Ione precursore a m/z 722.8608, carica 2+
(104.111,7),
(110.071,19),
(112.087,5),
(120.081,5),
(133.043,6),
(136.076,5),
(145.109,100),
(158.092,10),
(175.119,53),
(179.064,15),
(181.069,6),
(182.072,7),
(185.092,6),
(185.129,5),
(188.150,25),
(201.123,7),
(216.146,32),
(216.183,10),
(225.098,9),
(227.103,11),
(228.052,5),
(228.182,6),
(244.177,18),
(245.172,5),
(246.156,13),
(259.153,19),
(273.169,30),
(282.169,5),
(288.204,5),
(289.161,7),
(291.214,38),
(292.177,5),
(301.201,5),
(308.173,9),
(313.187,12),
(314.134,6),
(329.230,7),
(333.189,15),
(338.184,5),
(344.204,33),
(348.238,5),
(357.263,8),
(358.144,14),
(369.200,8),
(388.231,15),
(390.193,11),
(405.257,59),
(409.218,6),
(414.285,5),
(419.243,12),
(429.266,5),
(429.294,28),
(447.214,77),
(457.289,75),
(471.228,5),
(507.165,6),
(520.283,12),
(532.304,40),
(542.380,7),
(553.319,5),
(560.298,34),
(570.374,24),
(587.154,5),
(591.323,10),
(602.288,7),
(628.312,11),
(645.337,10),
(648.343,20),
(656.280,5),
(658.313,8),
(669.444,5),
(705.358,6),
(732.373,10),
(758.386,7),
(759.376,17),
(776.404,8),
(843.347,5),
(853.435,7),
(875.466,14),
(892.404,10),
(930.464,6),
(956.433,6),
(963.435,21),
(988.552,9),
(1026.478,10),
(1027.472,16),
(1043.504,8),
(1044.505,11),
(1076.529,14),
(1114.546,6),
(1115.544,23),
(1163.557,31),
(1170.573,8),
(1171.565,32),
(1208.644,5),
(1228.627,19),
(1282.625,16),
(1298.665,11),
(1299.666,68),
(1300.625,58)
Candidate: [iTRAQ4plex]-HSIAC[Carbamidomethyl]SPEMLR
Estimated probability: 90%
Monoisotopic mass: 1443.7084 Da; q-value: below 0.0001; Protein match: Sphingomyelin phosphodiesterase 5 (Smpd5, D6MZJ6); Protein's organism: Mus musculus; Residues the ladder does not order: P7-E8
Assigned peaks: imm(H) = 110.07, imm(R-NH3) = 112.09, imm(C(cam)) = 133.04, whole tag = 145.11, y1-NH3 = 158.09, y1 = 175.12, b1 = 282.17, y2 = 288.20, b2 = 369.20, y3 = 419.24, b4 = 553.32, y5-NH3 = 628.31, y5 = 645.34, y6 = 732.37, y7 = 892.40, y8 = 963.44, b8 = 1026.48, y9 = 1076.53, y10 = 1163.56

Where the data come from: The sample analysed here came from Mus musculus. Sample details: material: sperm; itraq mix: Cmtm4 knockout and wild type. Protein digestion was performed with trypsin. Recorded on Q Exactive.